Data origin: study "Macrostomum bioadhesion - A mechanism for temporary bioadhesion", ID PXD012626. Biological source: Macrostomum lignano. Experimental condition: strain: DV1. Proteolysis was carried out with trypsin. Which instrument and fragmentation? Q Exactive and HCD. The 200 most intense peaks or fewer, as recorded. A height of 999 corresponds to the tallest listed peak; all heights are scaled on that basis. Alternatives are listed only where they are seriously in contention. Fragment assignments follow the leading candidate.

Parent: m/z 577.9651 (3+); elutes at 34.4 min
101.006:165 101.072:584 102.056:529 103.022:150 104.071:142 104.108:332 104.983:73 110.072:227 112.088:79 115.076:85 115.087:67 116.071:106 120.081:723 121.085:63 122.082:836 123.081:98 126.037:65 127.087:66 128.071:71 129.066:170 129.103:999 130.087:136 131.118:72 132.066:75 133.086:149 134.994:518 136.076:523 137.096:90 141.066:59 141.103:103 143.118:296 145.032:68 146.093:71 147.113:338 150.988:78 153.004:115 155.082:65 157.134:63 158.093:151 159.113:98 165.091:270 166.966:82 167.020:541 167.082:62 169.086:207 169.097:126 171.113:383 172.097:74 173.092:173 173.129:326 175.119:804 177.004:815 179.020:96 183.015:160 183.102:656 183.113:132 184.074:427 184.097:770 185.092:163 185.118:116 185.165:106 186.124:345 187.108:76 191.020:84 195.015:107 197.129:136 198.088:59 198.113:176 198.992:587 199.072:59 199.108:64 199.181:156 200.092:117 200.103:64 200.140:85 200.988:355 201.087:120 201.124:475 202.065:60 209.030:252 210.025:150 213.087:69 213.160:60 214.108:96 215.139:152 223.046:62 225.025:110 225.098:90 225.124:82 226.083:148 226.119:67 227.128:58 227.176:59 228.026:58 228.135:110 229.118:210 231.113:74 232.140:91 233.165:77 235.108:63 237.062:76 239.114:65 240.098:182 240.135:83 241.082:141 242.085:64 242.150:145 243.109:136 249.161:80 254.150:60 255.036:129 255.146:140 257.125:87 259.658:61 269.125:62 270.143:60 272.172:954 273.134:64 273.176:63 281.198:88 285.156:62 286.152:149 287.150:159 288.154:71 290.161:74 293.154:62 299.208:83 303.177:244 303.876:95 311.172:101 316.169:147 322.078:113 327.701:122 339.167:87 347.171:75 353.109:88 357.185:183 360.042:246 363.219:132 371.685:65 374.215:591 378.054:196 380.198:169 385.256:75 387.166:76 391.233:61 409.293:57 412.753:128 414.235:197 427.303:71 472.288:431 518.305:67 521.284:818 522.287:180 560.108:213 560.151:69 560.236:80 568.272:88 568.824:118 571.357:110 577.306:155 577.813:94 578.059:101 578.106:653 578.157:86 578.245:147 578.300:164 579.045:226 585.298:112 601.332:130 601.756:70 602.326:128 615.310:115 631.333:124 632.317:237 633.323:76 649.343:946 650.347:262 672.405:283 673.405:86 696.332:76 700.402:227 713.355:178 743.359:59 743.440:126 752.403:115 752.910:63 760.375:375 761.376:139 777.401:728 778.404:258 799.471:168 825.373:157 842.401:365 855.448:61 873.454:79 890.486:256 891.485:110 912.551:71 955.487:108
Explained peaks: 175.119: y1 +R | 303.177: y2 +Q | 374.215: y3 +A | 521.284: y4 +F | 649.343: y5 +Q | 777.401: y6 +Q | 890.486: y7 +L | 186.124: b2 +GK | 299.208: b3 +L | 414.235: b4 +D | 585.298: b6 +GN | 293.154: b6²⁺ | 713.355: b7 +Q | 357.185: b7²⁺ | 842.401: b8 +E | 955.487: b9 +L | 158.093: y1-NH3 | 286.152: y2-NH3 | 632.317: y5-NH3 | 760.375: y6-NH3 | 873.454: y7-NH3 | 169.097: b2-NH3 | 281.198: b3-H2O | 141.103: b3-H2O²⁺ | 199.108: b4-NH3²⁺ | 227.128: b5-H2O²⁺ | 568.272: b6-NH3 | 696.332: b7-NH3 | 825.373: b8-NH3 | 347.171: QFA internal | 101.072: imm Q | 102.056: imm E | 112.088: imm R-NH3 | 120.081: imm F | 121.085: imm F isotope | 522.287: y4 isotope | 633.323: y5-NH3 isotope | 650.347: y5 isotope | 761.376: y6-NH3 isotope | 778.404: y6 isotope | 891.485: y7 isotope
Sequences that fit:
- GKLDGNQELQQFAQR	99%
Molecular formula: C73H118N24O25
Calculated monoisotopic mass: 1730.8700 Da
Precursor mass error: +2.0 ppm
Intensity explained: 29%
Bonds covered: 12 of 14